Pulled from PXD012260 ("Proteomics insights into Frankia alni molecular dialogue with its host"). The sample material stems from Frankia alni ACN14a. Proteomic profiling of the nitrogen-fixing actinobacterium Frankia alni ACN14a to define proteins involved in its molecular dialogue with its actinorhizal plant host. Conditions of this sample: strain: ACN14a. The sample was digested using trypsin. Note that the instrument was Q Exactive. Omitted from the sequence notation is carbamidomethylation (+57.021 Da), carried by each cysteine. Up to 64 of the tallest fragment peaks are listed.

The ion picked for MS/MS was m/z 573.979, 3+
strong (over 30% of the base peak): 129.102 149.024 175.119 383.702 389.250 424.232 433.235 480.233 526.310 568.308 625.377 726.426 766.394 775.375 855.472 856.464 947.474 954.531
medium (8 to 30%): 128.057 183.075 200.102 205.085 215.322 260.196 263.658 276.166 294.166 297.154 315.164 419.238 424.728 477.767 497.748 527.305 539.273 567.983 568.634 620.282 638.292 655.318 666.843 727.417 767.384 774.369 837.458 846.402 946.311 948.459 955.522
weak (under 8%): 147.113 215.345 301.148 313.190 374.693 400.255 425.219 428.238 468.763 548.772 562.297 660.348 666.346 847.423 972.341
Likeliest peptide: HRADGTKVETVHITR, probability 0.99
Calculated mass: 1718.9176 Da | Backbone bonds with an ion: 11 of 14 | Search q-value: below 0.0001 | Source protein: Glycosyl transferase (FRAAL6633, Q0RBD0) | Location: 200-214 | Protein's organism: Frankia alni | Neutral mass: 1718.915 Da | Order taken from the database: H1-R2, A3-D4, G5-T6
Identified fragments: 175.12 y(1), 276.17 y(2), 389.25 y(3), 526.31 y(4), 263.66 y(4)²⁺, 625.38 y(5), 313.19 y(5)²⁺, 726.43 y(6), 855.47 y(7), 428.24 y(7)²⁺, 954.53 y(8), 477.77 y(8)²⁺, 294.17 b(2), 480.23 b(4), 638.29 b(6), 766.39 b(7), 383.70 b(7)²⁺, 433.24 b(8)²⁺, 497.75 b(9)²⁺, 666.35 b(12)²⁺, 837.46 y(7)-H2O, 419.24 y(7)-H2O²⁺, 468.76 y(8)-H2O²⁺, 620.28 b(6)-H2O, 374.69 b(7)-H2O²⁺, 424.23 b(8)-H2O²⁺, 424.73 b(8)-NH3²⁺, 539.27 b(10)-H2O²⁺, 567.98 precursor-H2O³⁺, 568.31 precursor-NH3³⁺, 666.84 b(12)²⁺ 13C